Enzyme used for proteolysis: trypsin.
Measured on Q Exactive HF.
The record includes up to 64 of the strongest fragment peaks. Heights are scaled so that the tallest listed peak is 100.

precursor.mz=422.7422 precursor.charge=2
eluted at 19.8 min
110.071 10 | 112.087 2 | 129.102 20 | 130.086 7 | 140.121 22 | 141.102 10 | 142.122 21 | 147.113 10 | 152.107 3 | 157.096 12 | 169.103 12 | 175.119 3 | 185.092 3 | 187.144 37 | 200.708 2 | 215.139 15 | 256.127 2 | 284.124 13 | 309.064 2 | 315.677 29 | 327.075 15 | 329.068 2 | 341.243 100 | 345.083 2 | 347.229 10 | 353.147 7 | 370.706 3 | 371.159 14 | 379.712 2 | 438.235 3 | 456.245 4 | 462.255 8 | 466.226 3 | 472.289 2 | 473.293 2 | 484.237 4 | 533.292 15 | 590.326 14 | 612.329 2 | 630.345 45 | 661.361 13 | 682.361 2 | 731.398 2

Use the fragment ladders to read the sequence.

In neutral form, the 2+ precursor at m/z 422.7422 has a mass of 843.470 Da.

y-ion series, C-terminus onward, starting at 19.018 (water plus a proton):
y1 147.113: +128.095 = K
y3 347.229: +200.116 = a gap that fits L/I + S, or T + V (order open)
y4 462.255: +115.026 = D
y5 533.292: +71.037 = A
y6 630.345: +97.053 = P
y7 731.398: +101.053 = T
The whole peptide (MH+) lies 113.08 above the last y ion, matching L/I

What the steps support is LTPAD<200.116>K; they leave the rest open. Any L could be I.

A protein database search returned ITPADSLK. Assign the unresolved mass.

200.116 = SL (calculated 200.116)
Its calculated mass is 843.470 Da, and the precursor gives 843.470.

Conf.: 0.99
Marked peaks:
147.113 y1
347.229 y3
462.255 y4
533.292 y5
630.345 y6
315.677 y6++
731.398 y7
215.139 b2
129.102 y1-H2O
130.086 y1-NH3
612.329 y6-H2O
187.144 a2
284.124 int. PAD
371.159 int. PADS
484.237 int. PADSL